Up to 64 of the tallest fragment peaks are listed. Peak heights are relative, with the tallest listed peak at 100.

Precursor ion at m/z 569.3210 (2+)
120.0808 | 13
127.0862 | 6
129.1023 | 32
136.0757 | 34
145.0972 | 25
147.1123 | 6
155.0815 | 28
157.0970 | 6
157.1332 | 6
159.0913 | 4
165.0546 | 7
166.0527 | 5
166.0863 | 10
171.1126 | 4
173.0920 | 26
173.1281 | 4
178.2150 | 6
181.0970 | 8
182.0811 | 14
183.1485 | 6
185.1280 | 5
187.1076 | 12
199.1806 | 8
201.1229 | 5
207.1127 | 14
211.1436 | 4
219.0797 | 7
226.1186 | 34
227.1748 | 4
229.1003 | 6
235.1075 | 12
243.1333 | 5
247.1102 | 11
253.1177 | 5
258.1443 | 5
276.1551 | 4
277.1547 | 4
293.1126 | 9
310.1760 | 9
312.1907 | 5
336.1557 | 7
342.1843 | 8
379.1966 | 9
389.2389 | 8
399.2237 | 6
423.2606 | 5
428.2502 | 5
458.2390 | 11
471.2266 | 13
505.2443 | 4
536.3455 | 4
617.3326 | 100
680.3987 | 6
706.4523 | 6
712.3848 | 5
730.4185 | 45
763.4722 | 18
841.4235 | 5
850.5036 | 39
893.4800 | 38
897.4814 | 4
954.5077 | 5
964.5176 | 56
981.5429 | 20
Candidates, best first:
- GVMSGGILIYK, almost certain
Molecular formula: C52H88N12O14S; Precursor error: +0.9 ppm; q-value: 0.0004; Species: Homo sapiens; Order taken from the database: G1-V2, G6-I7
Explained peaks: a2 (129.10), Imm-Y (136.08), y1 (147.11), b2 (157.10), y2 (310.18), y3 (423.26), y4 (536.35), y6 (706.45), y7 (763.47), y8 (850.50), y9-NH3 (964.52), y9 (981.54)
Probable second peptide in the scan: ATAYLPMLEK (2+), giving b2 (173.09), y2 (276.16), y3 (389.24), b6 (617.33), y6 (730.42), y7 (893.48)

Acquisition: The sample is from Homo sapiens. No protease was added before measurement. Tandem mass spectra were obtained on Orbitrap Fusion Lumos by means of HCD fragmentation.